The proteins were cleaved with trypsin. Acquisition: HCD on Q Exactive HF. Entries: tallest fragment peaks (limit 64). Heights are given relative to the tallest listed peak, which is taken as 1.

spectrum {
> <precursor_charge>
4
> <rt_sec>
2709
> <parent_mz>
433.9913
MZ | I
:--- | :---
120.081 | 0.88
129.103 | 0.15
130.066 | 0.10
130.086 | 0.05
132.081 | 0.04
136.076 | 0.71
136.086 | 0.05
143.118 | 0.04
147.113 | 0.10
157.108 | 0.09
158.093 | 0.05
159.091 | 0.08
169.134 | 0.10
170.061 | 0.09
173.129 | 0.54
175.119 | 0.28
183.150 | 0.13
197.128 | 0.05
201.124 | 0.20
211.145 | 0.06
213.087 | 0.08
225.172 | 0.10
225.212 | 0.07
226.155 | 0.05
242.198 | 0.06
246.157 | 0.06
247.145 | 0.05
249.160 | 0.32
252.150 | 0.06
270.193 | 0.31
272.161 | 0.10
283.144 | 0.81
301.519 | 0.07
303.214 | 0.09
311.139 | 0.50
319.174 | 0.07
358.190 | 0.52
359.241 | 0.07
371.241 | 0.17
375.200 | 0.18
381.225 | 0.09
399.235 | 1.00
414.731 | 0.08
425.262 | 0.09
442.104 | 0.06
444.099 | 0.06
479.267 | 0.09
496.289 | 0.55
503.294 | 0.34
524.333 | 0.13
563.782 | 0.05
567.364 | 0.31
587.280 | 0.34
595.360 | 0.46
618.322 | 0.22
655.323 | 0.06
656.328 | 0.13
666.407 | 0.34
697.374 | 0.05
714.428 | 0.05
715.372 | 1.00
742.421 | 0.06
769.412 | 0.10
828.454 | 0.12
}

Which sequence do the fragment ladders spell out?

Charge 4+ and m/z 433.9913 put the neutral mass of the precursor at 1731.936 Da.

Start at 19.018 (water plus a proton) and follow the y series from the C-terminus:
y1 147.113: +128.095 = K
y2 303.214: +156.101 = R
y4 503.294: +200.080 = maybe A + E; order not shown
y5 618.322: +115.028 = D
y6 715.372: +97.050 = P
y7 828.454: +113.082 = L/I
Delta mass, final y ion to intact peptide (MH+): 904.49 = a gap of unknown composition

b ions: N-terminus first, starting mass one proton (1.007):
b2 270.193: +269.186 = maybe L/I + R; order not shown
b3 399.235: +129.042 = E
b4 496.289: +97.054 = P
b5 595.360: +99.071 = V
b6 742.421: +147.061 = F

Joining the ladders at b 742.421 and y 828.454: 163.08 = Y

Combined: [269.186]EPVFYLPD[200.080]RK. These steps give only the mass of each gap. L is written for L/I.

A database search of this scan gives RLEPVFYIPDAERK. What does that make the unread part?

RL accounts for the 269.186 gap (calc. 269.185).
AE accounts for the 200.080 gap (calc. 200.080).
Its calculated mass is 1731.931 Da, and the precursor gives 1731.936.

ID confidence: 99%
Peak annotations: y(1) 147.11, y(2) 303.21, y(4) 503.29, y(4)++ 252.15, y(5) 618.32, y(6) 715.37, y(6)++ 358.19, y(7) 828.45, y(7)++ 414.73, b(2) 270.19, b(3) 399.24, b(4) 496.29, b(5) 595.36, b(6) 742.42, y(1)-H2O 129.10, y(1)-NH3 130.09, b(3)-H2O 381.23, b(4)-NH3 479.27, a(2) 242.20, a(3) 371.24, a(5) 567.36, a(6) 714.43, internal PV-CO 169.13, internal IP-CO 183.15, internal PV 197.13, internal IP 211.15, internal PD 213.09, internal VF 247.15, internal FY-CO 283.14, internal FY 311.14, F immonium 120.08, Y immonium 136.08